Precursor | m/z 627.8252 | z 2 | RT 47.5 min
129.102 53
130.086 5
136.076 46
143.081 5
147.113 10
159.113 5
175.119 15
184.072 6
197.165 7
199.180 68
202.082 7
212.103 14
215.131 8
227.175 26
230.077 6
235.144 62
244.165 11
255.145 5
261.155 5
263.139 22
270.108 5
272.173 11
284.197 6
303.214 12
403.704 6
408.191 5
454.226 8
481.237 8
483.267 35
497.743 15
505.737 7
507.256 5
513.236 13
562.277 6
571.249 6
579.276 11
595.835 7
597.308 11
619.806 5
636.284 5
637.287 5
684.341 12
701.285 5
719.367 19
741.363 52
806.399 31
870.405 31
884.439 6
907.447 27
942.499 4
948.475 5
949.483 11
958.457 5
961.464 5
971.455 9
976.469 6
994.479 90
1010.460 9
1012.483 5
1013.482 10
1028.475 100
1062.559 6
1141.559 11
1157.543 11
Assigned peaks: y1-H2O = 129.102 | y1-NH3 = 130.086 | Y immonium = 136.076 | y1 = 147.113 | y2 = 261.155 | y3 = 408.191 | b8++ = 497.743 | y4-CH4SO = 507.256 | y4 = 571.249 | y5 = 684.341 | b8-H2O = 976.469 | b8 = 994.479
Assignment: KIEAQ[+0.9840]IYM[+15.9949]NK [55%]
Measured neutral mass: 1253.636 Da

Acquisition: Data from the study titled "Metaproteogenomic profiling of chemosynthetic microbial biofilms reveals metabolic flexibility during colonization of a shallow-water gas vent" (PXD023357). Protein cleavage by trypsin.